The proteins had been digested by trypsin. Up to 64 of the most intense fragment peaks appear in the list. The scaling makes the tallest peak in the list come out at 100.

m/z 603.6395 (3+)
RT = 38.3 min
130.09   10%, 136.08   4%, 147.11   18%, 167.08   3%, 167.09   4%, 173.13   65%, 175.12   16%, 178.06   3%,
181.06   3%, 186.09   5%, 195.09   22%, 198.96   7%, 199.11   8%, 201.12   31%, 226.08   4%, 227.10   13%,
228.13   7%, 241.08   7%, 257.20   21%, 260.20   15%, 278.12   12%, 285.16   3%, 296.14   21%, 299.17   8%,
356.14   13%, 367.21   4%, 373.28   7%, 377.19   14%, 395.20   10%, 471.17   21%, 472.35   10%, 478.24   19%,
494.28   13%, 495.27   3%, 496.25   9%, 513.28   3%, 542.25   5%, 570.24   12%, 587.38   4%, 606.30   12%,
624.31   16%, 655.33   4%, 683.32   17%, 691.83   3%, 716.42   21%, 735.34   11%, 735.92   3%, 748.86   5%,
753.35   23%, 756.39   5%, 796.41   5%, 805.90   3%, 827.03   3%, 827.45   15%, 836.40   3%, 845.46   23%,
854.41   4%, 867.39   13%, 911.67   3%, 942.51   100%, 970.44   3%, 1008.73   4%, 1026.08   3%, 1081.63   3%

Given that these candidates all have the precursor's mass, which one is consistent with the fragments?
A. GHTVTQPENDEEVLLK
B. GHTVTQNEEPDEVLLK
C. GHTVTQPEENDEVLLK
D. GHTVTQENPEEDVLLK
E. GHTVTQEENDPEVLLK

Answer: D
Match counts for b and y ions: 10 for A, 12 for B, 10 for C, 15 for D and 10 for E.

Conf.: 0.99
Annotation:
  147.11 y(1)+
  260.20 y(2)+
  373.28 y(3)+
  472.35 y(4)+
  587.38 y(5)+
  716.42 y(6)+
  845.46 y(7)+
  942.51 y(8)+
  195.09 b(2)+
  296.14 b(3)+
  395.20 b(4)+
  496.25 b(5)+
  624.31 b(6)+
  753.35 b(7)+
  867.39 b(8)+
  130.09 y(1)-NH3+
  827.45 y(7)-H2O+
  278.12 b(3)-H2O+
  377.19 b(4)-H2O+
  478.24 b(5)-H2O+
  606.30 b(6)-H2O+
  735.34 b(7)-H2O+
  167.09 a(2)+
  367.21 a(4)+
  173.13 TV-CO internal
  199.11 PE-CO internal
  201.12 TV internal
  227.10 PE internal
  356.14 PEE internal
  471.17 PEED internal
  570.24 PEEDV internal
  683.32 PEEDVL internal